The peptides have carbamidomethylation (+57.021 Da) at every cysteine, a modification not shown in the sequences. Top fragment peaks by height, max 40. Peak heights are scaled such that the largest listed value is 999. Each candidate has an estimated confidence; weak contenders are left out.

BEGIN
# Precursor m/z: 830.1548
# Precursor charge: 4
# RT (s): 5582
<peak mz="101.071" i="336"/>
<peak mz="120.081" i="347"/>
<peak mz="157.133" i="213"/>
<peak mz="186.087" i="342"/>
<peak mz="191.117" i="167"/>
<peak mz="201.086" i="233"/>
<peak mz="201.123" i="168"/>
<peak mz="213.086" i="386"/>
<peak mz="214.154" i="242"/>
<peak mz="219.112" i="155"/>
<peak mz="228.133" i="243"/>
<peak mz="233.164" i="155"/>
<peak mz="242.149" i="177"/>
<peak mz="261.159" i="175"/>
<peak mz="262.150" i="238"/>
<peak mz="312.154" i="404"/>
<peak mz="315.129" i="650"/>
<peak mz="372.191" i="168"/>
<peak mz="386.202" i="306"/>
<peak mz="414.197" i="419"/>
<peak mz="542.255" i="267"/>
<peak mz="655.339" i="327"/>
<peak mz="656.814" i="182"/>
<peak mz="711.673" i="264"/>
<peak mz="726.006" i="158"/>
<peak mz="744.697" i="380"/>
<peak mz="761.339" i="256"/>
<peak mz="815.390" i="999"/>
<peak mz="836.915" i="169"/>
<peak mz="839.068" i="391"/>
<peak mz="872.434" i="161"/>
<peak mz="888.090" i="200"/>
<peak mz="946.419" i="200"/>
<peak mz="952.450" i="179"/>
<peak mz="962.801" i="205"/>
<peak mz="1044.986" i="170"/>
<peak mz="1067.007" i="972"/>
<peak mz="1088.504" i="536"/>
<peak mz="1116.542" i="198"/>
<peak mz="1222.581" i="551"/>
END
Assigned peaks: y2 +SR at 262.150 | y7 at 761.339 | y9 +GQ at 946.419 | y12 2+ +HTK at 656.814 | y19 2+ at 1067.007 | y19 3+ at 711.673 | y20 2+ +V at 1116.542 | y20 3+ at 744.697 | y22 2+ +PD at 1222.581 | y22 3+ at 815.390 | y23 3+ +A at 839.068 | y24 3+ +F at 888.090 | b3 +GGA at 186.087 | b4 +E at 315.129 | b5 +V at 414.197 | b6 +Q at 542.255 | b7 +I at 655.339 | a5 at 386.202 | FA-CO internal at 191.117 | AE internal at 201.086 | PD internal at 213.086 | QI-CO internal at 214.154 | FA internal at 219.112 | VQ internal at 228.133 | IF-CO internal at 233.164 | QI internal at 242.149 | IF internal at 261.159 | PDV internal at 312.154 | Imm-Q at 101.071 | Imm-F at 120.081
First choice: GGAEVQIFAPDVPQMHVIDHTKGQPSEGESR with an M+1 precursor
Probability correct: 0.90
Protein match: Glutamine amidotransferase-like class 1 domain-containing protein 3, mitochondrial (GATD3, P0DPI2); Taxon: Homo sapiens; Observed mass: 3316.590 Da (M+1 peak); Residues whose order the peaks leave open: G1-A3, P10-D11, P13-D19, H20-K22, G23-Q24, P25-E29, S30-R31

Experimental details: Origin (species): Homo sapiens. The sample: method: strong cation exchange fractionation; extract: strong cation exchange peptide fraction; fraction: SCX fraction X. Proteins were digested with trypsin. Spectra were acquired by HCD fragmentation.